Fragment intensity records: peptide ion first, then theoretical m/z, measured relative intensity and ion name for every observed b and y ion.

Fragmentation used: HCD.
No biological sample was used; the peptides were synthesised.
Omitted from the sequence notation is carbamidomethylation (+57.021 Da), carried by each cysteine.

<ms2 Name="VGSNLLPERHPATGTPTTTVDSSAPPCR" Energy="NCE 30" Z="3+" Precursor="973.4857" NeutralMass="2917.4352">
<mz>774.356 529.255 889.383 1388.647 1103.596 471.256 988.452 1089.499 687.324 966.537 600.292 1190.547 1530.802 1224.600 358.172 175.119 584.340 765.905 636.346 1291.595 1055.011 694.827 1546.717 157.097 432.202 1281.142 1647.764 244.129 1429.755</mz>
<intensity>1000 797 710 698 524 397 334 291 285 232 217 216 208 175 169 141 131 122 119 117 116 111 87 86 74 69 65 63 62</intensity>
<ion>"y7" "y4" "y8" "y13" "b10" "b5" "y9" "y10" "y6" "b9" "y5" "y11" "b15" "y23(2+)" "b4" "y1" "b6" "b15(2+)" "b12(2+)" "y12" "y20(2+)" "y13(2+)" "y15" "b2" "y3" "y24(2+)" "y16" "b3" "b14"</ion>
</ms2>

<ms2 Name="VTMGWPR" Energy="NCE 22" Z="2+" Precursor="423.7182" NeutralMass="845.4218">
<mz>646.313 515.273 201.123 747.361 323.660 374.184 272.172 458.251 175.119 389.185 575.265 332.164</mz>
<intensity>1000 455 403 356 141 86 70 62 25 16 10 5</intensity>
<ion>"y5" "y4" "b2" "y6" "y5(2+)" "y6(2+)" "y2" "y3" "y1" "b4" "b5" "b3"</ion>
</ms2>

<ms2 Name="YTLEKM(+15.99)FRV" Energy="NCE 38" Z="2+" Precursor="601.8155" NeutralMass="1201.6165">
<mz>825.429 265.118 696.386 938.513 568.291 520.284 421.256 469.760 1039.560 274.187 348.697 413.218 543.276 118.086</mz>
<intensity>1000 910 841 579 519 500 418 221 189 165 142 120 120 65</intensity>
<ion>"y6" "b2" "y5" "y7" "y4" "y8(2+)" "y3" "y7(2+)" "y8" "y2" "y5(2+)" "y6(2+)" "b8(2+)" "y1"</ion>
</ms2>